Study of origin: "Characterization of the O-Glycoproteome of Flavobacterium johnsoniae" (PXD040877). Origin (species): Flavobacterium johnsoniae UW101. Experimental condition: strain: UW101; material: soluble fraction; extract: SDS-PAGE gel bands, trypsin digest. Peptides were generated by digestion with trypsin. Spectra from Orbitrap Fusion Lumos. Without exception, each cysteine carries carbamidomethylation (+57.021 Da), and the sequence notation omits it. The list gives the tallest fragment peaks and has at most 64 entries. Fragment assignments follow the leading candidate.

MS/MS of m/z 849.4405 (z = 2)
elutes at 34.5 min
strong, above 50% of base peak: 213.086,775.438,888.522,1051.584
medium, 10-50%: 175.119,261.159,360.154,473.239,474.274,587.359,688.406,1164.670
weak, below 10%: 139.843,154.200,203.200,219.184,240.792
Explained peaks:
  1051.58 y(9)
  888.52 y(8)
  213.09 int(PD)
  775.44 y(7)
  360.15 int(PDF)
  1164.67 y(10)
  473.24 int(PDFL)
  175.12 y(1)
  587.36 y(5)
  688.41 y(6)
  474.27 y(4)
  261.16 int(FL)
Candidate peptides:
1. SSPDFLYLSTIGNKR	confident, 99%
Mods: none | Molecular formula: C76H120N20O24 | Calculated mass: 1696.8784 Da | Bond coverage: 8 of 14 | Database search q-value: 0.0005 | Protein: SusC-like TonB-dependent receptor (Fjoh_1560, A5FJN2) | Location: 664-678 | Protein's organism: Flavobacterium johnsoniae | Observed mass: 1696.866 Da | Peptide ends: one end was not made by the enzyme | Order not shown by the fragments: S1-F5, G12-K14